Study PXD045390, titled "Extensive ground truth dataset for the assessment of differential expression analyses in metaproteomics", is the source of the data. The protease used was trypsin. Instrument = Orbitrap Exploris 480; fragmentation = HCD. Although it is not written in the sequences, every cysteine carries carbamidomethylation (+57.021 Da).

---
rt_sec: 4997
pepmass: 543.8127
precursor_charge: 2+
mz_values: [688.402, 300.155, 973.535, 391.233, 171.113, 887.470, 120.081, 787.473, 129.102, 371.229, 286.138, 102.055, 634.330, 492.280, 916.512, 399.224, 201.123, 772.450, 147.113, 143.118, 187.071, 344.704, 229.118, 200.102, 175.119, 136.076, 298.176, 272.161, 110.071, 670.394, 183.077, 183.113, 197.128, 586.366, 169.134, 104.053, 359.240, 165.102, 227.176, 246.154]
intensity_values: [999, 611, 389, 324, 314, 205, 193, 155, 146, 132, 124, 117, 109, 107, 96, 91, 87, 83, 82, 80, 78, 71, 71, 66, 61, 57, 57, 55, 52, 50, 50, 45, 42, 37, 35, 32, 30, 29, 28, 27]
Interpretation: IGEVPVTPFK
Confidence: almost certain, 99%
Formula: C52H83N11O14
Theoretical neutral mass: 1085.6121 Da
Precursor error: -1.1 ppm
Bond coverage: 7 of 9
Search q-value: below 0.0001
Observed mass: 1085.611 Da
Identified fragments:
ion	m/z
imm(E)	102.055
imm(F)	120.081
y1-H2O	129.102
a2	143.118
y1	147.113
internal VP-CO	169.134
b2	171.113
internal VT-H2O	183.113
internal GE	187.071
internal VP	197.128
internal VT	201.123
internal EV	229.118
a3	272.161
internal GEV	286.138
internal PVT	298.176
b3	300.155
y6^2+	344.704
a4	371.229
y3	391.233
b4	399.224
y4	492.280
y6-H2O	670.394
y6	688.402
y7	787.473
y8	916.512
y9	973.535
Likely also present: AQDWNLLAR (2+), giving y1 175.119, b2 200.102, y2 246.154, y3 359.240, y5 586.366, y6 772.450, y7 887.470